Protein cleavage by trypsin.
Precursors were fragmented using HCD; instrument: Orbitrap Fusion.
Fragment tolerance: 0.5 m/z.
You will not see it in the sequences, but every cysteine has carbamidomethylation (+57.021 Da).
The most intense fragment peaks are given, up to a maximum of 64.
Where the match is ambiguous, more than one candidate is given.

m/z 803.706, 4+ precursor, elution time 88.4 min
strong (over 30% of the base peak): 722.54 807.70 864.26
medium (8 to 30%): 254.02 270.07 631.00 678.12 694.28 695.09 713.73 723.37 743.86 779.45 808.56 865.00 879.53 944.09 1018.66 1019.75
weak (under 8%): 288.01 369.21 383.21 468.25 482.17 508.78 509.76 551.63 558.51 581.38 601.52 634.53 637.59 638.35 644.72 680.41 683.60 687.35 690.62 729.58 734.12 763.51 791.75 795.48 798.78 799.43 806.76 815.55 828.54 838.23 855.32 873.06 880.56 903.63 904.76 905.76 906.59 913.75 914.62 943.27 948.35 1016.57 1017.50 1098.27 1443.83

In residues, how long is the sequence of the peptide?
It has 32 residues.

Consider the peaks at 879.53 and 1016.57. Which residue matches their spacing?
Delta = 137.04; match: histidine (H) (residue mass 137.06).

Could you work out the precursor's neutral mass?
3210.795 Da, which is the difference m/z − 1.00728 multiplied by 4.

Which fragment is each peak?
- y6, 678.12
- y8 +SN, 879.53
- y9 +H, 1016.57
- y9^2+, 508.78
- y14, 1443.83
- y14^2+, 722.54
- y17^2+ +LGL, 864.26
- b5, 482.17
- b10, 1018.66
- b15^2+, 743.86
- b17^2+ +LG, 828.54
- y3-18, 369.21
- b3-18, 254.02
- y8 M+1, 880.56

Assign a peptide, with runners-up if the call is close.
GTLLPRPGILPGDVVLGLPSSGVHSNGFSLVR (99%)

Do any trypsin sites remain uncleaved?
Zero.